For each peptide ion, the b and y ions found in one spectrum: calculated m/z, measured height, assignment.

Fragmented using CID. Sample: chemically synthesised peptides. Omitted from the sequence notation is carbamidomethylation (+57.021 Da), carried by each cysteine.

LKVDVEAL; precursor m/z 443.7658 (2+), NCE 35
132.102 20 y1
203.139 22 y2
228.644 1 b4++
242.186 31 b2
332.182 20 y3
341.255 6 b3
342.700 5 b6++
378.219 63 b7++
387.224 56 y7++
431.250 17 y4
456.282 12 b4
546.277 3 y5
555.350 36 b5
645.345 41 y6
684.393 42 b6
755.430 100 b7
773.440 9 y7

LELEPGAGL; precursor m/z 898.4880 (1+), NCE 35
414.235 100 y5
543.277 4 y6
639.335 3 b6
656.361 3 y7
710.372 30 b7
767.393 14 b8
785.404 1 y8

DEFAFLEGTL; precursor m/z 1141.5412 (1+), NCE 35
392.145 1 b3
463.182 2 b4
532.298 5 y5
610.251 5 b5
679.366 5 y6
723.335 15 b6
750.403 2 y7
852.377 38 b7
897.472 6 y8
909.399 17 b8
1010.447 100 b9
1026.514 1 y9

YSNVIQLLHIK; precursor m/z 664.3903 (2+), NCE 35
251.103 10 b2
260.197 8 y2
365.146 12 b3
397.256 31 y3
432.787 2 y7++
464.214 22 b4
482.321 1 y8++
510.340 28 y4
534.795 2 b9++
539.343 29 y9++
577.298 14 b5
582.859 18 y10++
623.424 22 y5
705.357 4 b6
751.482 55 y6
818.441 10 b7
864.567 100 y7
931.525 15 b8
963.635 13 y8
1068.584 18 b9
1077.678 7 y9
1164.710 2 y10
1181.668 14 b10

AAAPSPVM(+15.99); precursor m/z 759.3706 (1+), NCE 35
362.174 36 y3
449.206 3 y4
546.259 100 y5
594.325 24 b7
617.296 35 y6

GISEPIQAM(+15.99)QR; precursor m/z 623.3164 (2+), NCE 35
258.145 4 b3
303.178 4 y2
381.700 1 y6++
387.187 9 b4
430.226 48 y7++
450.213 11 y3
494.748 10 y8++
521.250 17 y4
538.264 40 y9++
597.324 8 b6
649.309 19 y5
725.383 7 b7
762.393 4 y6
796.420 5 b8
859.445 100 y7
943.455 3 b9
988.488 5 y8
1071.514 2 b10
1075.520 7 y9

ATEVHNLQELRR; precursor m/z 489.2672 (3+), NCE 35
173.092 4 b2
175.119 1 y1
222.656 4 y3++
302.135 4 b3
351.206 3 y5++
383.198 2 b7++
401.203 2 b4
407.748 2 y6++
444.304 2 y3
464.770 8 y7++
533.299 60 y8++
538.262 3 b5
582.833 43 y9++
647.355 100 y10++
652.305 1 b6
697.879 9 y11++

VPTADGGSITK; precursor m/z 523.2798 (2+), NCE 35
197.128 4 b2
248.160 2 y2
298.176 2 b3
369.213 2 b4
425.219 3 y9++
473.746 100 y10++
484.240 4 b5
505.298 7 y5
562.320 10 y6
677.346 14 y7
748.384 11 y8
849.431 19 y9
899.447 2 b10
946.484 3 y10